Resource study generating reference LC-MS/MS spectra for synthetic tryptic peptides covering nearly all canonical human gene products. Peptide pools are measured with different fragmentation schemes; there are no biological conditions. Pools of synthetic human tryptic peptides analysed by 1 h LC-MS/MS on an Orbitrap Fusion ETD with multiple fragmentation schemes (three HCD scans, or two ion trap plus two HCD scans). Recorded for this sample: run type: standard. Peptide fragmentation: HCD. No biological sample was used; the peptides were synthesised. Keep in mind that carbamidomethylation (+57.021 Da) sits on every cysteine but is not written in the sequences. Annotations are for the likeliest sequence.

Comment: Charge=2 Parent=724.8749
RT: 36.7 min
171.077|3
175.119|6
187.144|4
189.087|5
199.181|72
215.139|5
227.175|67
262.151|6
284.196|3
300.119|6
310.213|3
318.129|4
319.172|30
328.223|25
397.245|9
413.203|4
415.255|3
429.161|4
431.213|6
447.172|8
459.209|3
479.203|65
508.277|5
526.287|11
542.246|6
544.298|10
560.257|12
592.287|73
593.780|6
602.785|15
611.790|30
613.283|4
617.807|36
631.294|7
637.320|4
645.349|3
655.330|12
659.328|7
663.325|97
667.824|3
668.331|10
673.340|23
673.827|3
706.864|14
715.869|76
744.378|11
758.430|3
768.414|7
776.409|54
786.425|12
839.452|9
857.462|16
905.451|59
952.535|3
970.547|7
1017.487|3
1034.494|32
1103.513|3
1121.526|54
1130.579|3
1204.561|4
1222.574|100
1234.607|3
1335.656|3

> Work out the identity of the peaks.
175.12 -> y1; 262.15 -> y2; 319.17 -> y3; 479.20 -> y4; 592.29 -> y5; 663.33 -> y6; 776.41 -> y7; 905.45 -> y8; 1034.49 -> y9; 1121.53 -> y10; 1222.57 -> y11; 611.79 -> y11^2+; 1335.66 -> y12; 668.33 -> y12^2+; 227.18 -> b2; 328.22 -> b3; 415.26 -> b4; 544.30 -> b5; 673.34 -> b6; 786.43 -> b7; 857.46 -> b8; 970.55 -> b9; 1130.58 -> b10; 1103.51 -> y10-H2O; 1204.56 -> y11-H2O; 602.79 -> y11-H2O^2+; 659.33 -> y12-H2O^2+; 310.21 -> b3-H2O; 397.25 -> b4-H2O; 526.29 -> b5-H2O; 655.33 -> b6-H2O; 768.41 -> b7-H2O; 839.45 -> b8-H2O; 952.54 -> b9-H2O; 199.18 -> a2; 645.35 -> a6; 758.43 -> a7; 715.87 -> prec-H2O^2+; 171.08 -> internal TS-H2O; 187.14 -> internal LT-CO; 189.09 -> internal TS; 215.14 -> internal LT; 300.12 -> internal TSE-H2O; 318.13 -> internal TSE; 431.21 -> internal LTSE; 447.17 -> internal TSEE; 459.21 -> internal SEEL

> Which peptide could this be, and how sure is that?
LLTSEELALCGSR
Match confidence: 99%